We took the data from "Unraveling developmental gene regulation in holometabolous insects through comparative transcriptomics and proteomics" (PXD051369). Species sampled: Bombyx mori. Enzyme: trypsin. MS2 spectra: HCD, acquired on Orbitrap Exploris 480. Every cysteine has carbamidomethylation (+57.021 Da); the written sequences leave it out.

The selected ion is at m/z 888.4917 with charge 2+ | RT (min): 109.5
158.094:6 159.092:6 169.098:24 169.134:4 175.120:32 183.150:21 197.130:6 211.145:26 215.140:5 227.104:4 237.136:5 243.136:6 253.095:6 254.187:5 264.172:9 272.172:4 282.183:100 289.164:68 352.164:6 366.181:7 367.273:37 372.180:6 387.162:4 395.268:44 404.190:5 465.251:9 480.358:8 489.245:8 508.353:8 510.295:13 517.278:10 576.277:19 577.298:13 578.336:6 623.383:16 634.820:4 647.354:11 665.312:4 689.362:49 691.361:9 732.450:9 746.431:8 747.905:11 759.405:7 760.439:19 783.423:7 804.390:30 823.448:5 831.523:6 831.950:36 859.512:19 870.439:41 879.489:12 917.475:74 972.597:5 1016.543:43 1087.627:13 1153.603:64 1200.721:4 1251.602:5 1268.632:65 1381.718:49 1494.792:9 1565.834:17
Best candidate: LPAIIDHVLDISGQER (prob. 99%)
Precursor error: +6.2 ppm
Cleavages seen: 13 of 15
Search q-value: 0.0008
Protein: Egg-specific protein (693022, Q17219)
Position in protein: 306-321
Species: Bombyx mori
Precursor neutral mass: 1774.969 Da
Termini: one end was not made by the enzyme
Order not fixed by the main ion series: G13-E15
Ions assigned: 158.094 y1-NH3; 169.098 int PA; 175.120 y1; 183.150 a2; 211.145 b2; 237.136 int HV; 253.095 int DH; 254.187 a3; 264.172 b3-H2O; 282.183 b3; 352.164 int DHV; 366.181 int IDH; 367.273 a4; 395.268 b4; 465.251 int IDHV; 480.358 a5; 489.245 y4; 508.353 b5; 510.295 int PAIID; 576.277 y5; 623.383 b6; 634.820 y11++; 647.354 int PAIIDH; 689.362 y6; 691.361 y12++; 732.450 a7; 747.905 y13++; 760.439 b7; 783.423 y14++; 804.390 y7; 831.950 y15++; 859.512 b8; 879.489 parent-H2O++; 917.475 y8; 972.597 b9; 1016.543 y9; 1087.627 b10; 1153.603 y10; 1251.602 y11-NH3; 1268.632 y11; 1381.718 y12; 1494.792 y13; 1565.834 y14